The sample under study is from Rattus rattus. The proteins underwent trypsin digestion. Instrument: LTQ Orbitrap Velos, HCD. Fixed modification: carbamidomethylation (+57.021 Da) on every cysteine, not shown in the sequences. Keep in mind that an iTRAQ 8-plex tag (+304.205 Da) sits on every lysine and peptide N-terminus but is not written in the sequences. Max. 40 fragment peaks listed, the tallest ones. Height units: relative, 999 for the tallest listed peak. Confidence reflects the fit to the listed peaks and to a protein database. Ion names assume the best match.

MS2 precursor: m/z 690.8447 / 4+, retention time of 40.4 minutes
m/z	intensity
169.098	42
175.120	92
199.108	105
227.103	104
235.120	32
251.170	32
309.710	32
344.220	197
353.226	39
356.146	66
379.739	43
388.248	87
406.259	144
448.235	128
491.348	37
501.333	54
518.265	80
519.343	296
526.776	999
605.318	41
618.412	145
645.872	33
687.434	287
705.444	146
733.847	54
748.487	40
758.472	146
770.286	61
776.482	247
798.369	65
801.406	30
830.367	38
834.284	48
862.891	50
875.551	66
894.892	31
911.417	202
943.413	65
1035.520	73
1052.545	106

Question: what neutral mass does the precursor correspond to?
The neutral mass is 2759.350 Da, from (m/z − 1.00728) × 4.

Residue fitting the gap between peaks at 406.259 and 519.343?
Spacing 113.084 -> leucine or isoleucine (L/I), residue mass 113.084.

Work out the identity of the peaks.
175.120 = y1 | 199.108 = int. PE-28 | 227.103 = int. PE | 235.120 = int. PH | 356.146 = int. PEE | 406.259 = b1 | 448.235 = y3 | 491.348 = a2 | 501.333 = b2-18 | 518.265 = y8-17^2+ | 519.343 = b2 | 526.776 = y8^2+ | 605.318 = int. PHVRD | 618.412 = b3 | 687.434 = b4-18 | 705.444 = b4 | 748.487 = a5 | 758.472 = b5-18 | 776.482 = b5 | 798.369 = y13-64^2+ | 801.406 = y6-17 | 830.367 = y13^2+ | 862.891 = y14-64^2+ | 875.551 = b6 | 894.892 = y14^2+ | 911.417 = y15-64^2+ | 943.413 = y15^2+ | 1035.520 = y8-17 | 1052.545 = y8

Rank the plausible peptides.
TLVSAVPEESEM(+15.99)DPHVRDCIR
Posterior probability: 99%
Other possibilities: none in contention

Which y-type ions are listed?
y1, y3, y8, y13, y14 and y15.